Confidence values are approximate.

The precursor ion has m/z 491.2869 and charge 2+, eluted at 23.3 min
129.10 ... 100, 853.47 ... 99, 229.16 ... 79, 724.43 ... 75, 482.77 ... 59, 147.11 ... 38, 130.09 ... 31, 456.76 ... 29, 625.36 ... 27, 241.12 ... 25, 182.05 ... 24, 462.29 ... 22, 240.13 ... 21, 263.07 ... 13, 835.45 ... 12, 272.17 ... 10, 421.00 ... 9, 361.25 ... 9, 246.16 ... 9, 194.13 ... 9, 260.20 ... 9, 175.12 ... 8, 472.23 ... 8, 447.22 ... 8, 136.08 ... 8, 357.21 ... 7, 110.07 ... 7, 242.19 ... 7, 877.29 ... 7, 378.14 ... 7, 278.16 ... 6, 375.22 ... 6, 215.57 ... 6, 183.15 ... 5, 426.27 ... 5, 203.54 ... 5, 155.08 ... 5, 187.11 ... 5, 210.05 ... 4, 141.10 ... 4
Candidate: KEVYTTLK
Confidence: very high, 99%
Alternative assignments: none in contention
PTMs: none; Elemental formula: C45H76N10O14; Calculated monoisotopic mass: 980.5542 Da; Mass error: +5.1 ppm; Intensity explained: 66%; Measured neutral mass: 980.559 Da; Order taken from the database: none
Ions assigned:
129.10 → y1-H2O
853.47 → y7
724.43 → y6
482.77 → precursor-NH3 2+
147.11 → y1
130.09 → y1-NH3
625.36 → y5
241.12 → b2-NH3
462.29 → y4
240.13 → b2-H2O
835.45 → b7
361.25 → y3
260.20 → y2
136.08 → immonium Y
357.21 → b3
242.19 → y2-H2O

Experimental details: Organism of origin: Homo sapiens. Fragmented using HCD.